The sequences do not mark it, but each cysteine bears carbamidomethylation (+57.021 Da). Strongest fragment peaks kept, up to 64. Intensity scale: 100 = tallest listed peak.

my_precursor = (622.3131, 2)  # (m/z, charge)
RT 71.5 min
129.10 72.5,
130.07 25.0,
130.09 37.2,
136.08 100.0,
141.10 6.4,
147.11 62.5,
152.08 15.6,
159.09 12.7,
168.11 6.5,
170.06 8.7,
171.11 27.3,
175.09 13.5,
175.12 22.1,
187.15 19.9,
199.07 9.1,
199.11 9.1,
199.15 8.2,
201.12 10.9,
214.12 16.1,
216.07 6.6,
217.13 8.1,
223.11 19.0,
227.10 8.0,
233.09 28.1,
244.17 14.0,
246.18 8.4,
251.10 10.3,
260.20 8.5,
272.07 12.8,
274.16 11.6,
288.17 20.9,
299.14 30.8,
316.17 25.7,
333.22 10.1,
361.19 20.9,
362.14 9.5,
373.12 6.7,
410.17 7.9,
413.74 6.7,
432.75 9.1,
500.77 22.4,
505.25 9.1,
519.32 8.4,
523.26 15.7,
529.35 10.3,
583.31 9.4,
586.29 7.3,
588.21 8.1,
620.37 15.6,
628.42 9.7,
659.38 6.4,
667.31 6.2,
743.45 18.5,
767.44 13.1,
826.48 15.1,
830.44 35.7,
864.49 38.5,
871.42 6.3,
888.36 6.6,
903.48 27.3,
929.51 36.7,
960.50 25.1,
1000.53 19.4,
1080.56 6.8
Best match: GDAPCDVLLQR, 0.90
Elemental formula: C51H86N16O18S
Mass error: +7.2 ppm
Matched intensity: 11%
Bonds covered: 6 of 10
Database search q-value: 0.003
Source protein: TOG domain-containing protein (A0A8R2LZP2)
Position in protein: 1178-1188
Neutral mass: 1242.612 Da
Peak assignments: y1 = 175.12 | y8 2+ = 500.77 | y4 = 529.35 | y5 = 628.42 | y6 = 743.45 | y7 = 903.48 | y8 = 1000.53
Looks chimeric with: YSEPFTSVSVK (2+, m/z 622.31): y1 = 147.11 | y2 = 246.18 | b2 = 251.10 | y3 = 333.22 | y6 = 620.37 | y7 = 767.44 | y8 = 864.49 | y10 = 1080.56

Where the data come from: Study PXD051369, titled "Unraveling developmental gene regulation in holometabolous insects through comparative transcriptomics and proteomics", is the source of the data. Organism: Bombyx mori. Recorded for this sample: material: whole animal; time: egg, freshly laid (white); stage: egg. Digestion was done with trypsin. Instrument: Orbitrap Exploris 480; fragmentation: HCD.